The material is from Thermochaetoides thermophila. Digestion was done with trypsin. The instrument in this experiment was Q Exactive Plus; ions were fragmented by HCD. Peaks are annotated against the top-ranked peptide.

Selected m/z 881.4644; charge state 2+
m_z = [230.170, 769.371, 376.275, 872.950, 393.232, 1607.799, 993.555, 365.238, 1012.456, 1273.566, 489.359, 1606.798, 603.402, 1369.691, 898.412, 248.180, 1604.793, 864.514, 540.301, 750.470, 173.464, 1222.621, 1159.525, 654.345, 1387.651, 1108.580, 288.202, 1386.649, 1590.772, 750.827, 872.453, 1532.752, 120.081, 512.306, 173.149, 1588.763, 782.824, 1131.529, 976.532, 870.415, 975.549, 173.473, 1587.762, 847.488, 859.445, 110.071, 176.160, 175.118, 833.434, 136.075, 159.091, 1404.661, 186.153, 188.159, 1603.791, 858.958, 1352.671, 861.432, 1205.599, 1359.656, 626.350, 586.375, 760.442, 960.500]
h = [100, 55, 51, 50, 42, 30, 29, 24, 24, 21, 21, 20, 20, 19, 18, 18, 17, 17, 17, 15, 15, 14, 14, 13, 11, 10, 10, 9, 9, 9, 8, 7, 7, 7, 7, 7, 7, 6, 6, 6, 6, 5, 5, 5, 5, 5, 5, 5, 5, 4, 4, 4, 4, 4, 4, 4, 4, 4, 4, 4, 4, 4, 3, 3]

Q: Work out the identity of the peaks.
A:
376.275	y1
489.359	y2
603.402	y3
750.470	y4
864.514	y5
993.555	y6
1108.580	y7
1222.621	y8
1369.691	y9
393.232	b1
540.301	b2
654.345	b3
769.371	b4
898.412	b5
1012.456	b6
1159.525	b7
1273.566	b8
1386.649	b9
586.375	y3-NH3
847.488	y5-NH3
975.549	y6-H2O
976.532	y6-NH3
1205.599	y8-NH3
1352.671	y9-NH3
365.238	a1
512.306	a2
626.350	a3
870.415	a5
1131.529	a7
872.453	p-H2O++
872.950	p-NH3++
120.081	immonium F
136.075	immonium Y
230.170	intact tag
1387.651	b9 13C

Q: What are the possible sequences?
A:
#1 (tmt)-YFNDENFNLK(tmt), very high

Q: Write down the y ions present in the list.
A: y1, y2, y3, y4, y5, y6, y7, y8 and y9.

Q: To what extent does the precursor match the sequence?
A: A theoretical m/z of 881.4642 puts the error at +0.2 ppm.